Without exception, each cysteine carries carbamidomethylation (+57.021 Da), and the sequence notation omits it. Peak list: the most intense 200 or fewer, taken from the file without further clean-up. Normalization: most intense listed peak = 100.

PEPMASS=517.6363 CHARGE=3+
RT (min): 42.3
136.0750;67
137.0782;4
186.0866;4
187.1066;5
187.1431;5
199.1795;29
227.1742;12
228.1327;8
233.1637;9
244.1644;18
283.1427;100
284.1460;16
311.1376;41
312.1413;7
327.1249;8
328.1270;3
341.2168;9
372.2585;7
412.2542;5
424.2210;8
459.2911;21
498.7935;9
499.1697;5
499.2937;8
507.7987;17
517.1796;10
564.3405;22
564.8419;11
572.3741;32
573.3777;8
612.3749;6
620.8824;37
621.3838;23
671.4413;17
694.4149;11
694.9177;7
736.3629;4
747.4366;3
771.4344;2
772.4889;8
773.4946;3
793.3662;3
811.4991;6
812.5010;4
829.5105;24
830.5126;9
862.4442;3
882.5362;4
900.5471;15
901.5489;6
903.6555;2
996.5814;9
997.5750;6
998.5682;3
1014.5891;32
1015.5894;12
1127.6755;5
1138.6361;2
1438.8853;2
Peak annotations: 244.16 = y2+, 372.26 = y3+, 459.29 = y4+, 572.37 = y5+, 671.44 = y6+, 772.49 = y7+, 829.51 = y8+, 900.55 = y9+, 1014.59 = y10+, 507.80 = y10++, 1127.68 = y11+, 564.34 = y11++, 620.88 = y12++, 694.41 = y13++, 311.14 = b2+, 424.22 = b3+, 811.50 = y8-H2O+, 882.54 = y9-H2O+, 996.58 = y10-H2O+, 498.79 = y10-H2O++, 612.37 = y12-NH3++, 862.44 = b8-H2O+, 283.14 = a2+, 186.09 = int(NA), 199.18 = int(II-CO), 227.17 = int(II), 228.13 = int(IN), 341.22 = int(IIN), 412.25 = int(IINA), 136.08 = immonium Y, 137.08 = immonium Y iso1, 284.15 = a2+ iso1, 312.14 = b2+ iso1, 499.29 = y10-H2O++ iso1, 564.84 = y11++ iso1, 573.38 = y5+ iso1, 621.38 = y12++ iso1, 694.92 = y13++ iso1, 773.49 = y7+ iso1, 812.50 = y8-H2O+ iso1, 830.51 = y8+ iso1, 901.55 = y9+ iso1, 1015.59 = y10+ iso1
Best match: YFIINAGTVLSKPK
How sure: near certain, 99%
Elemental formula: C74H119N17O19; Calculated mass: 1549.8868 Da; Source protein: DNA-binding response regulator PhoP (phoP, A0R4L1); Residues: 176-189; Taxon: Mycolicibacterium smegmatis

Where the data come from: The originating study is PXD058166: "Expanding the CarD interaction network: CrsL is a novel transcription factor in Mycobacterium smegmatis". Species of origin: Mycolicibacterium smegmatis. Experimental condition: material: cells; genotype: CarD-FLAG; treatment: anhydrotetracycline induction; dose: 1 ng/mL anhydrotetracycline; time: stationary phase (24 h); medium: Middlebrook 7H9 with 0.2% glycerol and 0.05% Tween 80; extract: anti-FLAG immunoprecipitation eluate. The protein sample was treated with trypsin for digestion. Fragmentation was carried out by HCD, with Orbitrap Fusion Lumos as the instrument.